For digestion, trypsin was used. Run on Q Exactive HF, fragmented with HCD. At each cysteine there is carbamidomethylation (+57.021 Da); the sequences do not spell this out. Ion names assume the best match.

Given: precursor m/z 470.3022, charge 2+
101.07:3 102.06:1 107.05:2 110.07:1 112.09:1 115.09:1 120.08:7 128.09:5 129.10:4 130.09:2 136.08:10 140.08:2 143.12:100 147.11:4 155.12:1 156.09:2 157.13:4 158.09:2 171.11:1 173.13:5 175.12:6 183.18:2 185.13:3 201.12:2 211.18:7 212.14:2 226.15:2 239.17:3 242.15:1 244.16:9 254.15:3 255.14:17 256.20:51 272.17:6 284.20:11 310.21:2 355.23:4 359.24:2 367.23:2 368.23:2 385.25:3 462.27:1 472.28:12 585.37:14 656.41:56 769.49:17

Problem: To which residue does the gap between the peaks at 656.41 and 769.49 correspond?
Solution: Peak-to-peak difference 113.08; matches leucine or isoleucine (L/I), residue mass 113.08.

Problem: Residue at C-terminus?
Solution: Residue: arginine (R).

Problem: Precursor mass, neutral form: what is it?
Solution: It comes to 938.590 Da, via (m/z − 1.00728) × 2.

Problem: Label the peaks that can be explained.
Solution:
175.12	y1
472.28	y4
585.37	y5
656.41	y6
769.49	y7
385.25	y7(2+)
171.11	b2
284.20	b3
355.23	b4
158.09	y1-17
143.12	a2
256.20	a3
157.13	internal LA-28
173.13	internal SL-28
185.13	internal LA
201.12	internal SL
112.09	imm. R-17

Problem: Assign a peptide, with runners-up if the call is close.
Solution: GLLALPSLR
ID confidence: high
Other candidates: none

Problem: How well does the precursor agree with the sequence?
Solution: Calculated m/z: 470.3029; error: -1.5 ppm.